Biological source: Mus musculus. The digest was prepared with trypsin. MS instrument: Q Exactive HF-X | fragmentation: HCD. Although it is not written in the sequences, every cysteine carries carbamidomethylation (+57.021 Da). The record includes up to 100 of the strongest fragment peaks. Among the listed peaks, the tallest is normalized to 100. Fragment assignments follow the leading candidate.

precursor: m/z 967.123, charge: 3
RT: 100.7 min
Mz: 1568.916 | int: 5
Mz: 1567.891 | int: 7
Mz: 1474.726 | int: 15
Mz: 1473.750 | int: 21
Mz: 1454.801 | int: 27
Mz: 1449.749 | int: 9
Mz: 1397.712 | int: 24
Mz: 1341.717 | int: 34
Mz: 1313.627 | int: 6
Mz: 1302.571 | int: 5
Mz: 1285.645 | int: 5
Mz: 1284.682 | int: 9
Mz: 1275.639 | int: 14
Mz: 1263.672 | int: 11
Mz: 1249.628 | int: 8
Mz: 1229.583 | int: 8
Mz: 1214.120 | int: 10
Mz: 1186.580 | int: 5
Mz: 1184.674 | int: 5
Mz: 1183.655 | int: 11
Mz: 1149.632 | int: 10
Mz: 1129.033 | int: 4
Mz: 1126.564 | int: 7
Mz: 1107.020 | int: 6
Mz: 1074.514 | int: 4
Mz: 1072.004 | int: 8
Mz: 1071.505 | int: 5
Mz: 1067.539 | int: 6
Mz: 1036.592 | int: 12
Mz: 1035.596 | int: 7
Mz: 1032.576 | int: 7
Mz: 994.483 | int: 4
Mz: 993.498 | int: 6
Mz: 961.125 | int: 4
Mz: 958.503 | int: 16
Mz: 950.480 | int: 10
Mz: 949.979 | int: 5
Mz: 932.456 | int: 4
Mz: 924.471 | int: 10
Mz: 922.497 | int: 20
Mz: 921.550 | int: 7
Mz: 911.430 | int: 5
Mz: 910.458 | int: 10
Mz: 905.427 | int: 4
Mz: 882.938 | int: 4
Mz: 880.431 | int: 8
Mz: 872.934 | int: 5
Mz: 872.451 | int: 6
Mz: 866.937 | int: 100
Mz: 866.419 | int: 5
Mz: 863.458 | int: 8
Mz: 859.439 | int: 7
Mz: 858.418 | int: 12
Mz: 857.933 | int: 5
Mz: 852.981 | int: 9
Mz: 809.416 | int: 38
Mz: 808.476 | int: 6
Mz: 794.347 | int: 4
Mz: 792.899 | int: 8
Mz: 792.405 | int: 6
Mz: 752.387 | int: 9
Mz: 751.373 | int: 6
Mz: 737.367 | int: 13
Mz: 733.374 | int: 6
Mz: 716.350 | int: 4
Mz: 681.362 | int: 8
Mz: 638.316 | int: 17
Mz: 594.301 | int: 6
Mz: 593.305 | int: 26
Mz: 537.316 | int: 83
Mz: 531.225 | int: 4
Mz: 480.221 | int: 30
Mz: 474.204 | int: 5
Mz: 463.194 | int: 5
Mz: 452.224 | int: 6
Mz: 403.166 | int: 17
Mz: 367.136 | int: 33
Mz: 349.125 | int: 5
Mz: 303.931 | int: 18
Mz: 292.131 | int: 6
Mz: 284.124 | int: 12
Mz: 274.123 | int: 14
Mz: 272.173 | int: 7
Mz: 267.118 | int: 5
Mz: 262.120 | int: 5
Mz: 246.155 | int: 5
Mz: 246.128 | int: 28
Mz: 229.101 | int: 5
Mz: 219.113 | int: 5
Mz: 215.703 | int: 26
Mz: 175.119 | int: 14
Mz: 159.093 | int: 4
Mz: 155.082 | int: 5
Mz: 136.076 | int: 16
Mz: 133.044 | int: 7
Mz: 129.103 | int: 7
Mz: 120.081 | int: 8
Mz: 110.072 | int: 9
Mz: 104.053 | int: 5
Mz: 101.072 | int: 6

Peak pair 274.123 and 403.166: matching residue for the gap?
The difference is 129.043, which corresponds to glutamate (E), residue mass 129.043.

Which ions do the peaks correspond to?
175.119: y1+, 863.458: y8+, 1275.639: y11+, 638.316: y11++, 1473.750: y13+, 737.367: y13++, 882.938: y15++, 932.456: y16++, 1071.505: y18++, 1313.627: y23++, 274.123: b2+, 403.166: b3+, 474.204: b4+, 531.225: b5+, 905.427: b8+, 792.405: y14-H2O++, 792.899: y14-NH3++, 133.044: a1+, 246.128: a2+, 961.125: p-H2O+++, 101.072: imm(Q), 104.053: imm(M), 120.081: imm(F), 136.076: imm(Y), 159.093: imm(W), 1072.004: y18++ isotope

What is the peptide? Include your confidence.
1. CLEAGINFMVYQPTPWEASSDSIKR: 0.90
Probably mixed in: DNHLLGTFDLTGIPPAPR (2+, m/z 967.51): 272.173: y2+, 367.136: b3+, 480.221: b4+, 537.316: y5+, 593.305: b5+, 751.373: b7+, 921.550: y9+, 1183.655: y11+, 1341.717: y13+, 1397.712: b13+, 1454.801: y14+, 1567.891: y15+